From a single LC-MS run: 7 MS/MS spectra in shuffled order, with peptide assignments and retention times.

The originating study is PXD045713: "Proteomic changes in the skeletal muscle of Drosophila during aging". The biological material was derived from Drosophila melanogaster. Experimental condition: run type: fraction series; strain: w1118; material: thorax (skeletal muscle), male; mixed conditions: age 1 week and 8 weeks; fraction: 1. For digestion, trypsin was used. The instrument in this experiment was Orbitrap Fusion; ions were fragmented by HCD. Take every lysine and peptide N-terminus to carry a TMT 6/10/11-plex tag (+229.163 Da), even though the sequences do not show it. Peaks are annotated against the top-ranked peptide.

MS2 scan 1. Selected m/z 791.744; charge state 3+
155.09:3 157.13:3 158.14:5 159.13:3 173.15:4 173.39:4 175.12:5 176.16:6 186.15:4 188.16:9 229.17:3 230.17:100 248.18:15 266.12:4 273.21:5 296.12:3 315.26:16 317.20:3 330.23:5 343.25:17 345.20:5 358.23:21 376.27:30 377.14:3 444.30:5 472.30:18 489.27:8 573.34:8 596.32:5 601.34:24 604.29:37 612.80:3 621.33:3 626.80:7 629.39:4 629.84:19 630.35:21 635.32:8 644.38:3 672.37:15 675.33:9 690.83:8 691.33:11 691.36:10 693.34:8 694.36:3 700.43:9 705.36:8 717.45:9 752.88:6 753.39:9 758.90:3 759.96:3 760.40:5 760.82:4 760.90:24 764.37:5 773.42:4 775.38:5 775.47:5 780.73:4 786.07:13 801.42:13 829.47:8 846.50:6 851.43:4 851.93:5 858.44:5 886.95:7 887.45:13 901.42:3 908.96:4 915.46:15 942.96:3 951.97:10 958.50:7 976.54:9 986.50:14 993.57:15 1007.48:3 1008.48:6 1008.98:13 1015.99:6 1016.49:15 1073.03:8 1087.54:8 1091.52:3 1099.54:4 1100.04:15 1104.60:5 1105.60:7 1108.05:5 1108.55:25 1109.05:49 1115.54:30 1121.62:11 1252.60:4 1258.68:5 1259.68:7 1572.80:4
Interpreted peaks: 230.17 [whole tag] | 315.26 [a1] | 343.25 [b1] | 376.27 [y1] | 444.30 [a2] | 472.30 [b2] | 573.34 [a3] | 601.34 [b3] | 621.33 [y8-NH3++] | 626.80 [b10++] | 629.39 [y3-NH3] | 629.84 [y8++] | 630.35 [y8++ iso1] | 644.38 [a4] | 672.37 [b4] | 690.83 [b11++] | 691.33 [b11++ iso1] | 694.36 [y9++] | 700.43 [y4-NH3] | 717.45 [y4] | 764.37 [b12++] | 773.42 [a5] | 786.07 [parent-NH3+++] | 801.42 [b5] | 829.47 [y5-NH3] | 846.50 [y5] | 851.43 [y13++] | 851.93 [y13++ iso1] | 858.44 [b6] | 886.95 [y14++] | 887.45 [y14++ iso1] | 915.46 [b7] | 942.96 [y15-NH3++] | 958.50 [a8] | 976.54 [y6-NH3] | 986.50 [b8] | 993.57 [y6] | 1007.48 [y16-NH3++] | 1015.99 [y16++] | 1016.49 [y16++ iso1] | 1087.54 [a9] | 1104.60 [y7-NH3] | 1115.54 [b9] | 1121.62 [y7] | 1252.60 [b10] | 1258.68 [y8] | 1259.68 [y8 iso1] | 1572.80 [y12]
Proposed peptide: LEEAEGGAEHQFEANRK (near certain, 99%)
Elution time: 37.5 minutes

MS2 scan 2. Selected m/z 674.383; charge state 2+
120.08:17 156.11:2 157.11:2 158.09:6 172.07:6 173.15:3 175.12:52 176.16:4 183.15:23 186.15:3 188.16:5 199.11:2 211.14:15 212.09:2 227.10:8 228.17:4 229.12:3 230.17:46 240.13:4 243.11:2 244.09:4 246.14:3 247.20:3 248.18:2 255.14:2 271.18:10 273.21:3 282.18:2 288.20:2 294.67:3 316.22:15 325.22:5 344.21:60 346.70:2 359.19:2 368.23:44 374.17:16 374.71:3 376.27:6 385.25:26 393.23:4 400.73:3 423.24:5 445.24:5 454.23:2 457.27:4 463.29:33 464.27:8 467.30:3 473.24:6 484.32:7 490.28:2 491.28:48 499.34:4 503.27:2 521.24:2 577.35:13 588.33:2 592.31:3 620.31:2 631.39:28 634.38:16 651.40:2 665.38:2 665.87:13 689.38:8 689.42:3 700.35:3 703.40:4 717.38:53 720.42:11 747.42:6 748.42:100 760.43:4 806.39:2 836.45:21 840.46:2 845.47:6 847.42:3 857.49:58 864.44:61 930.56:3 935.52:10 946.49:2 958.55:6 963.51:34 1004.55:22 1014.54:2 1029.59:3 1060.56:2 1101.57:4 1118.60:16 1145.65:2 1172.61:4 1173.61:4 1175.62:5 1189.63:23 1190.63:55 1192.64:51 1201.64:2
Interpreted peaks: 120.08 [F immonium] | 157.11 [y1-H2O] | 158.09 [y1-NH3] | 175.12 [y1] | 183.15 [int PL-CO] | 199.11 [int PE-CO] | 211.14 [int PL] | 227.10 [int PE] | 230.17 [whole tag] | 271.18 [y2-NH3] | 288.20 [y2] | 316.22 [a1] | 344.21 [b1] | 368.23 [y3-NH3] | 374.17 [int FPE] | 385.25 [y3] | 463.29 [a2] | 467.30 [y4-NH3] | 473.24 [int PEFV] | 484.32 [y4] | 491.28 [b2] | 521.24 [int FPEF] | 588.33 [b3] | 631.39 [y5] | 665.38 [parent-H2O++] | 665.87 [parent-NH3++] | 689.38 [a4] | 700.35 [b4-NH3] | 717.38 [b4] | 760.43 [y6] | 836.45 [a5] | 840.46 [y7-NH3] | 847.42 [b5-NH3] | 857.49 [y7] | 864.44 [b5] | 935.52 [a6] | 946.49 [b6-NH3] | 963.51 [b6] | 1004.55 [y8] | 1060.56 [b7]
Proposed peptide: NFPEFVPLR (near certain, 99%)
Elution time: 97.4 minutes

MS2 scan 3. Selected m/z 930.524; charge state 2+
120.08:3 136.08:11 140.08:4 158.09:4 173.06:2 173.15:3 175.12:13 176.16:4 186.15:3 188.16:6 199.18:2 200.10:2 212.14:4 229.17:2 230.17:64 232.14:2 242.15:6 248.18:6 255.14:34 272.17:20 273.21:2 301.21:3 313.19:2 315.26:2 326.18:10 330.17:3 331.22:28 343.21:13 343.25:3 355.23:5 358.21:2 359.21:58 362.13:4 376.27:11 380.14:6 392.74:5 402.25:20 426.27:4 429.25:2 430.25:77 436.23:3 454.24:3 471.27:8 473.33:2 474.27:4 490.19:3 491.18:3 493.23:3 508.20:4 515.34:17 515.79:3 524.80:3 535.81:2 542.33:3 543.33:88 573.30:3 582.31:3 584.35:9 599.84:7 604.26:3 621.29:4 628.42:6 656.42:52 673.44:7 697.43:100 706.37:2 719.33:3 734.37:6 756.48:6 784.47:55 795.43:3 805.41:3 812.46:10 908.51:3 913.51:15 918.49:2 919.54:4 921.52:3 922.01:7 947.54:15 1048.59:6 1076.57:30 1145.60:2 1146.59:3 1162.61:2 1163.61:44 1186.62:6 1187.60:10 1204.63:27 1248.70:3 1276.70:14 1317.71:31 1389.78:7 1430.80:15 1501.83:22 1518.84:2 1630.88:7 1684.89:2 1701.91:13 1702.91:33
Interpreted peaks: 136.08 [Y immonium] | 158.09 [y1-NH3] | 175.12 [y1] | 200.10 [int QA] | 230.17 [whole tag] | 242.15 [int LQ] | 255.14 [y2-NH3] | 272.17 [y2] | 313.19 [int LQA] | 326.18 [y3-NH3] | 330.17 [int TDL] | 331.22 [a1] | 343.21 [y3] | 355.23 [int LLQ] | 359.21 [b1] | 362.13 [int YTD-H2O] | 380.14 [int YTD] | 402.25 [a2] | 426.27 [int ALLQ] | 430.25 [b2] | 454.24 [y4-NH3] | 471.27 [y4] | 493.23 [int YTDL] | 508.20 [int QYTD] | 515.34 [a3] | 543.33 [b3] | 584.35 [y5] | 628.42 [a4] | 656.42 [b4] | 697.43 [y6] | 756.48 [a5] | 784.47 [b5] | 795.43 [y7-NH3] | 812.46 [y7] | 913.51 [y8] | 919.54 [a6] | 921.52 [parent-H2O++] | 922.01 [parent-NH3++] | 947.54 [b6] | 1048.59 [b7] | 1076.57 [y9] | 1145.60 [b8-H2O] | 1146.59 [b8-NH3] | 1163.61 [b8] | 1186.62 [y10-H2O] | 1187.60 [y10-NH3] | 1204.63 [y10] | 1248.70 [a9] | 1276.70 [b9] | 1317.71 [y11] | 1389.78 [b10] | 1430.80 [y12] | 1501.83 [y13]
Proposed peptide: EALLQYTDLLQAPR (near certain, 99%)
Elution time: 112.9 minutes

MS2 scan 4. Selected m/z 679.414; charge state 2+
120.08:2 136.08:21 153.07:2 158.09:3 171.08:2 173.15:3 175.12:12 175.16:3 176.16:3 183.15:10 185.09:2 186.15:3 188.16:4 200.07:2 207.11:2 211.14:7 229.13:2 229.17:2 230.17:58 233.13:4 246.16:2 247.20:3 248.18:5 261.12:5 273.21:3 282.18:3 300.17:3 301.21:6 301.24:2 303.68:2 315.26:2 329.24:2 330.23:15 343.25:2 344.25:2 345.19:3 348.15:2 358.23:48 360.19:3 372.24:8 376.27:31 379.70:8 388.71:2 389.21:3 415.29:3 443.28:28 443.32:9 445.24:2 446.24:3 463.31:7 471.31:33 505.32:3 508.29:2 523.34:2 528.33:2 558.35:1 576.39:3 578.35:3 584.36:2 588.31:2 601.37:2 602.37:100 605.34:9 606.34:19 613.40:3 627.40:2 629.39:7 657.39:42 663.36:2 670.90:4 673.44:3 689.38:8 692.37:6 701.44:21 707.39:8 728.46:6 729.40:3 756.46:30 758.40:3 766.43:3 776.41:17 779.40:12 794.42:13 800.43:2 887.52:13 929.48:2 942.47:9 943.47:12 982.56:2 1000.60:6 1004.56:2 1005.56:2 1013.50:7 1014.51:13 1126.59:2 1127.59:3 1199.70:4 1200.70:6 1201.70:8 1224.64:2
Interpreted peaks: 230.17 [whole tag] | 300.17 [int IW] | 330.23 [a1] | 358.23 [b1] | 376.27 [y1] | 443.32 [a2] | 471.31 [b2] | 505.32 [y2] | 584.36 [y3-H2O] | 602.37 [y3] | 629.39 [a3] | 657.39 [b3] | 670.90 [parent-NH3++] | 701.44 [y4] | 728.46 [a4] | 756.46 [b4] | 887.52 [y5] | 982.56 [b6] | 1000.60 [y6]
Proposed peptide: QIWVPEK (near certain, 99%)
Elution time: 73.6 minutes

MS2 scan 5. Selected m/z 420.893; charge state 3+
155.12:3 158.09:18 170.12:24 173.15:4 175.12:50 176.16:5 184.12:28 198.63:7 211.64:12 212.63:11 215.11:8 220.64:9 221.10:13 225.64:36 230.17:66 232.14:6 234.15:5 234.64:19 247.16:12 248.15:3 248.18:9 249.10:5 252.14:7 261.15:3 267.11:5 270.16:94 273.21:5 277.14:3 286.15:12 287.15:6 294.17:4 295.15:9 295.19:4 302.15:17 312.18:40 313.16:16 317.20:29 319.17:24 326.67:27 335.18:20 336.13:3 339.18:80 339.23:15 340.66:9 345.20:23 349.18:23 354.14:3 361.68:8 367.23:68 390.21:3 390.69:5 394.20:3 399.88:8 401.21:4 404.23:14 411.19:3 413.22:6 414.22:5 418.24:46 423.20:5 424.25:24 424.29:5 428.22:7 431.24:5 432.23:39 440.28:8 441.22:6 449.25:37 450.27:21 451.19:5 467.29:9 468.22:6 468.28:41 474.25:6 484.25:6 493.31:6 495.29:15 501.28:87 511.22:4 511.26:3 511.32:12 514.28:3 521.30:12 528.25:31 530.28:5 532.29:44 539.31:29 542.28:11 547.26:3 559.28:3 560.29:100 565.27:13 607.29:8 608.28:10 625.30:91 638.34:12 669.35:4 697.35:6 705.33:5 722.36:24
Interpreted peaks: 158.09 [y1-NH3] | 175.12 [y1] | 184.12 [b1++] | 225.64 [b2-H2O++] | 230.17 [whole tag] | 234.64 [b2++] | 261.15 [b3-H2O++] | 270.16 [b3++] | 294.17 [y2-H2O] | 295.15 [y2-NH3] | 312.18 [y2] | 313.16 [y5++] | 336.13 [int SEH-H2O] | 339.23 [a1] | 354.14 [int SEH] | 361.68 [y6++] | 367.23 [b1] | 411.19 [int PPSE] | 440.28 [a2] | 441.22 [y3] | 450.27 [b2-H2O] | 451.19 [int PSEH] | 468.28 [b2] | 511.22 [y4-NH3] | 511.32 [a3] | 521.30 [b3-H2O] | 528.25 [y4] | 539.31 [b3] | 607.29 [y5-H2O] | 608.28 [y5-NH3] | 625.30 [y5] | 705.33 [y6-NH3] | 722.36 [y6]
Proposed peptide: HTAPPSEHR (near certain, 99%)
Elution time: 27.4 minutes

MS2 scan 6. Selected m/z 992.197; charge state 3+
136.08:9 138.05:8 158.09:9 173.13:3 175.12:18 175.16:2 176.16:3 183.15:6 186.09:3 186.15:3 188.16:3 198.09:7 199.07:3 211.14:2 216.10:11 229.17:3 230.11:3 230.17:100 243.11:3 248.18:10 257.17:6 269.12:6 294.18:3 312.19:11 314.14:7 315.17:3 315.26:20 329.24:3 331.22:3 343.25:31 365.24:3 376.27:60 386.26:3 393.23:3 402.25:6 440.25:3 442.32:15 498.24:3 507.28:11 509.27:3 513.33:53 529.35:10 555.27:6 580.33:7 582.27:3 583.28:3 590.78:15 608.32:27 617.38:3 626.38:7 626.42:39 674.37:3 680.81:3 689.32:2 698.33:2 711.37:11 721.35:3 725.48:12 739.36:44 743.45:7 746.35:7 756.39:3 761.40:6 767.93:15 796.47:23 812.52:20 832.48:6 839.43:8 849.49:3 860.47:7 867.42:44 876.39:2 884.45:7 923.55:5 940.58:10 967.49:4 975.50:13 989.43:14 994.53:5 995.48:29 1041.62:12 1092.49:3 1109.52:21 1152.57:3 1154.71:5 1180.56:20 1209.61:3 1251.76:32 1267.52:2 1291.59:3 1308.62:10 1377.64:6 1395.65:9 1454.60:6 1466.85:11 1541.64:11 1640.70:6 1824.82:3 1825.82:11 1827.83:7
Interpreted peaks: 136.08 [Y immonium] | 158.09 [int NA-CO] | 183.15 [int PL-CO] | 186.09 [int NA] | 198.09 [int NT-H2O] | 211.14 [int PL] | 216.10 [int NT] | 230.11 [int TQ] | 230.17 [whole tag] | 243.11 [int QN] | 257.17 [y2++] | 294.18 [int TPL-H2O] | 312.19 [int TPL] | 314.14 [int QNA] | 315.17 [int SIN] | 365.24 [a1] | 376.27 [y1] | 393.23 [b1] | 440.25 [int PLTQ] | 507.28 [b2] | 513.33 [y2] | 580.33 [a3] | 608.32 [b3] | 617.38 [y9-H2O++] | 626.38 [y9++] | 626.42 [y3] | 711.37 [a4] | 721.35 [b4-H2O] | 725.48 [y4] | 739.36 [b4] | 812.52 [y5] | 839.43 [a5] | 867.42 [b5] | 923.55 [y6-NH3] | 940.58 [y6] | 967.49 [a6] | 995.48 [b6] | 1041.62 [y7] | 1092.49 [b7-NH3] | 1109.52 [b7] | 1152.57 [a8] | 1154.71 [y8] | 1180.56 [b8] | 1251.76 [y9] | 1291.59 [b9-NH3] | 1308.62 [b9] | 1377.64 [b10-H2O] | 1395.65 [b10] | 1466.85 [y11]
Proposed peptide: YNTMQQNAQSINTPLTQSVLHK (near certain, 99%)
Elution time: 80.7 minutes

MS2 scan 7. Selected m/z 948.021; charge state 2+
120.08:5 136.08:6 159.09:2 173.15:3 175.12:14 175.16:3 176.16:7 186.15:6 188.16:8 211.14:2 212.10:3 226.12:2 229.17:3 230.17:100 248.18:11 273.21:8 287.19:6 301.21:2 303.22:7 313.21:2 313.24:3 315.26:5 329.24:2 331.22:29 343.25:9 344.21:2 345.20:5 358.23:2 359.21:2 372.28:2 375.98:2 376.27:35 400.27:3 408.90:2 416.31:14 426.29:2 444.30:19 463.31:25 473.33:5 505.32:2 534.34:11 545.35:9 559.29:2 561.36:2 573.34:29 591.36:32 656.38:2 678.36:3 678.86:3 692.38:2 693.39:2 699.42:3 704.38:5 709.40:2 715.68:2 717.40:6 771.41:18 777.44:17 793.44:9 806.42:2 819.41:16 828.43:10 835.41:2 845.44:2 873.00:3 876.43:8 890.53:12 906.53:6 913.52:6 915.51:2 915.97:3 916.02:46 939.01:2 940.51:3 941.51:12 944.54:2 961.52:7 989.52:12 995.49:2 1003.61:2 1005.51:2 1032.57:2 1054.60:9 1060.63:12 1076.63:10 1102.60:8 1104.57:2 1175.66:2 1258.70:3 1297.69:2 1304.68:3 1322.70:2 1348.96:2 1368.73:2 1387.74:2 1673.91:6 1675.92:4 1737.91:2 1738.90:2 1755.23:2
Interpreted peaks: 159.09 [W immonium] | 230.17 [whole tag] | 303.22 [a1] | 331.22 [b1] | 376.27 [y1] | 416.31 [a2] | 426.29 [b2-H2O] | 444.30 [b2] | 463.31 [y2] | 534.34 [y3] | 545.35 [a3] | 573.34 [b3] | 591.36 [y4] | 704.38 [b4] | 793.44 [y5] | 819.41 [b5] | 876.43 [b6] | 906.53 [y6] | 939.01 [parent-H2O++] | 961.52 [a7] | 989.52 [b7] | 1076.63 [y8] | 1102.60 [b8] | 1304.68 [b9] | 1322.70 [y10]
Proposed peptide: TIEMDGLLW[+15.9949]GASK (very likely, 90%); else TIEM[+15.9949]DGLLWGASK (long shot, 10%)
The site of the modification is ambiguous.
Elution time: 107.8 minutes